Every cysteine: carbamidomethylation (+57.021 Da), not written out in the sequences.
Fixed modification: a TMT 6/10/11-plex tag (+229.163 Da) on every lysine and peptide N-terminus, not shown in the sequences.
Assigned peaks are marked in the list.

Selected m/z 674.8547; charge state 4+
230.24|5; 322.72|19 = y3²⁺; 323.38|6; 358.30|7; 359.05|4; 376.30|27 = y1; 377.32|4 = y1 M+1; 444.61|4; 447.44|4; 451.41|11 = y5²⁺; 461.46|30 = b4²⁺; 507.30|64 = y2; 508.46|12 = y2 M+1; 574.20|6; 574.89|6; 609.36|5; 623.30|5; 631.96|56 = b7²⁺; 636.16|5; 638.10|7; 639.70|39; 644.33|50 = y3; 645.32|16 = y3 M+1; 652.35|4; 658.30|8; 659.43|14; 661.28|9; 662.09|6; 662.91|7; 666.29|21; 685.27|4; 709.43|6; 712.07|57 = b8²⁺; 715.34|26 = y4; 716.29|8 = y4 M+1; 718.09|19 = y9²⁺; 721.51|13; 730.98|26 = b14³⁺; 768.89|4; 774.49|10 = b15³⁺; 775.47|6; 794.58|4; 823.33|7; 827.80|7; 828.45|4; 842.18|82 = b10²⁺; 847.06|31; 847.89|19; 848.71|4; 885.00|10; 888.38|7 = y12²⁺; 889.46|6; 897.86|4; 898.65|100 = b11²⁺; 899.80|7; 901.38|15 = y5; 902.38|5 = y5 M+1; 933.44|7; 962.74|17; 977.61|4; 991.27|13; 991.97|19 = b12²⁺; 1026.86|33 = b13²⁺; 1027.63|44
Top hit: YGNKPEDCPYLWAHMK (99%)
Chemical formula: C115[13C]12H189N26[15N]3O31S2
Mass error: +1.4 ppm
Matched intensity: 64%
Bond coverage: 9 of 15
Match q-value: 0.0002
Source protein: Glycogen debranching enzyme (Agl, F8VPN4)
Location: 495-510

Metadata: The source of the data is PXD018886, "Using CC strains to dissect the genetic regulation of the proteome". Sample organism: Mus musculus. Recorded for this sample: material: liver; strain: Collaborative Cross inbred strains (mixed); mixed: 10 Collaborative Cross mice of both sexes plus pooled reference channel. enzyme=trypsin. Instrument = Orbitrap Fusion Lumos; fragmentation = CID. Fragment masses are of low resolution, good to about 0.5 m/z.